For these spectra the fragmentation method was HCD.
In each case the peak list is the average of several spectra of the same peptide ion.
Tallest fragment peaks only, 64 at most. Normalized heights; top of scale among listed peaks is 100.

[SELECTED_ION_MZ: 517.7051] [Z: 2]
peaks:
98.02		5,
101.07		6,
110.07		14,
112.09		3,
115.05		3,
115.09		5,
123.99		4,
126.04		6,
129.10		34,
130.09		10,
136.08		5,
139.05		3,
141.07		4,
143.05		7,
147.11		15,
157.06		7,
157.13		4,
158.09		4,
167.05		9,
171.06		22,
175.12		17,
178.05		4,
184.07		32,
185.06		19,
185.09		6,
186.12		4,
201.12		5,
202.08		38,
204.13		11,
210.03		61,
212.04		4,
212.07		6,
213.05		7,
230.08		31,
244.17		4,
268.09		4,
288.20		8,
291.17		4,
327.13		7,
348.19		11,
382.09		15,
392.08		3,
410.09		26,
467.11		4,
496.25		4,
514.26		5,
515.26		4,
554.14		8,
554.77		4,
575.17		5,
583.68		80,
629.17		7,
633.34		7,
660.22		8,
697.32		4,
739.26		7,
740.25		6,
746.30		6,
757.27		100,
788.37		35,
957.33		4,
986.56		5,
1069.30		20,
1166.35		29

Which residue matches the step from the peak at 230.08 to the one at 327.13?
Subtraction gives 97.05, which matches the residue mass of proline (P) (97.05).

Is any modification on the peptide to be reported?
Yes, this peptide has carbamidomethylation on C4.

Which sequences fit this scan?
{"NDPC[+57.0215]PCGSGK": "near certain"}

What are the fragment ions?
147.11 → y1
204.13 → y2
291.17 → y3
348.19 → y4
230.08 → b2
327.13 → b3
129.10 → y1-H2O
130.09 → y1-NH3
186.12 → y2-H2O
212.07 → b2-H2O
213.05 → b2-NH3
202.08 → a2

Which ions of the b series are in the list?
b2 and b3.

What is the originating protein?
Protein translocase subunit SecA (secA, P10408), residues 882 to 891 (not unique: other genes encoding it, 2).

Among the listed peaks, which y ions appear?
y1, y2, y3 and y4.

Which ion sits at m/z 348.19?
m/z 348.19 is identified as y4, representing the last 4 residues (GSGK), charge 1+.